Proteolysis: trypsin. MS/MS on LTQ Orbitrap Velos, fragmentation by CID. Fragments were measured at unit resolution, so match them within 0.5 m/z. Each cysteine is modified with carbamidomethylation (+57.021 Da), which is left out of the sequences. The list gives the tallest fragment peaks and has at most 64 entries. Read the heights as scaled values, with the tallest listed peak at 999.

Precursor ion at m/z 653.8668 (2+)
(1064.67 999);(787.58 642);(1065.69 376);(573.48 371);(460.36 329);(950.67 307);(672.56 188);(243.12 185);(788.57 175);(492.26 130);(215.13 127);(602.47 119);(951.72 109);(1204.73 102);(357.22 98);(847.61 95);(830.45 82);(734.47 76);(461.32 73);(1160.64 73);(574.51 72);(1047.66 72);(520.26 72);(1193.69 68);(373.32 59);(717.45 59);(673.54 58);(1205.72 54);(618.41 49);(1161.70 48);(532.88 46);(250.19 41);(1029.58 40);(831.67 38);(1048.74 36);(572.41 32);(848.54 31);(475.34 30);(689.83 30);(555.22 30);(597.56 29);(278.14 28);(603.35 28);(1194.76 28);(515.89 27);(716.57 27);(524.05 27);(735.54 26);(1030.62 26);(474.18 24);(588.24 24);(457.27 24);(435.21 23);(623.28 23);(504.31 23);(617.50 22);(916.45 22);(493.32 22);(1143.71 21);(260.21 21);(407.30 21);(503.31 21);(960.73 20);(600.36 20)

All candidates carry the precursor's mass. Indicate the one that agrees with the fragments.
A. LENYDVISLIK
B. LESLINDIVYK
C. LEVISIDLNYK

Answer: A

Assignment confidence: high, 99%
Fragment annotation: 215.13 [a2]; 243.12 [b2]; 260.21 [y2]; 357.22 [b3]; 373.32 [y3]; 460.36 [y4]; 461.32 [y4 M+1]; 492.26 [a4]; 503.31 [b4-NH3]; 520.26 [b4]; 532.88 [y9++]; 573.48 [y5]; 574.51 [y5 M+1]; 672.56 [y6]; 673.54 [y6 M+1]; 717.45 [b6-NH3]; 734.47 [b6]; 735.54 [b6 M+1]; 787.58 [y7]; 788.57 [y7 M+1]; 830.45 [b7-NH3]; 847.61 [b7]; 848.54 [b7 M+1]; 916.45 [b8-H2O]; 950.67 [y8]; 951.72 [y8 M+1]; 1029.58 [b9-H2O]; 1064.67 [y9]; 1065.69 [y9 M+1]; 1143.71 [b10-NH3]; 1160.64 [b10]; 1161.70 [b10 M+1]; 1193.69 [y10]; 1194.76 [y10 M+1]